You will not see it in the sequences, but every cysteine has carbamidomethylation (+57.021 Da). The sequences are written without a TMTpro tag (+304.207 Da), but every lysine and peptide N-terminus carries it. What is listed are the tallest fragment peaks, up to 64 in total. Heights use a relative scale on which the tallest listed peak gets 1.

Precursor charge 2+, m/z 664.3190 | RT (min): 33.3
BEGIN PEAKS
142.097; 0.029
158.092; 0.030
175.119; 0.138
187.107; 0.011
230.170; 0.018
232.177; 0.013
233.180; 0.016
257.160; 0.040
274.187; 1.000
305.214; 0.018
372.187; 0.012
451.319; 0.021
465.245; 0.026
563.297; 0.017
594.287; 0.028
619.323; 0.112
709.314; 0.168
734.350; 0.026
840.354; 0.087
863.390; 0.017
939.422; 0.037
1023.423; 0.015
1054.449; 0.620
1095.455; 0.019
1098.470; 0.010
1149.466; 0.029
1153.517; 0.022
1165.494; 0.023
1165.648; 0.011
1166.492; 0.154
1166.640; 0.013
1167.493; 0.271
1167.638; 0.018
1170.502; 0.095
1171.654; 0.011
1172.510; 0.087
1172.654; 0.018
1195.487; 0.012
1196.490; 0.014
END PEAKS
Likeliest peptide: CEDMVDVR, 0.99
Precursor error: +0.1 ppm
Matched intensity: 72%
Cleavages seen: 7 of 7
Observed mass: 1326.623 Da
Order not shown by the fragments: none
Annotated peaks:
- 158.092: y1-17
- 175.119: y1
- 257.160: y2-17
- 274.187: y2
- 305.214: tag ion
- 372.187: y3-17
- 465.245: b1
- 594.287: b2
- 619.323: y5
- 709.314: b3
- 734.350: y6
- 840.354: b4
- 863.390: y7
- 939.422: b5
- 1054.449: b6
- 1153.517: b7

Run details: Sample source (organism): Mus musculus. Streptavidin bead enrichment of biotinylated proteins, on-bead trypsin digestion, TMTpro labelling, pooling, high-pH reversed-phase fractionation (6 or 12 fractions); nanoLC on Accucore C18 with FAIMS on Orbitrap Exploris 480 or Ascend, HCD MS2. Sample details: extract: streptavidin-enriched biotinylated proteins; fraction: fraction 1. Cleavage enzyme: trypsin. The fragmentation method was HCD.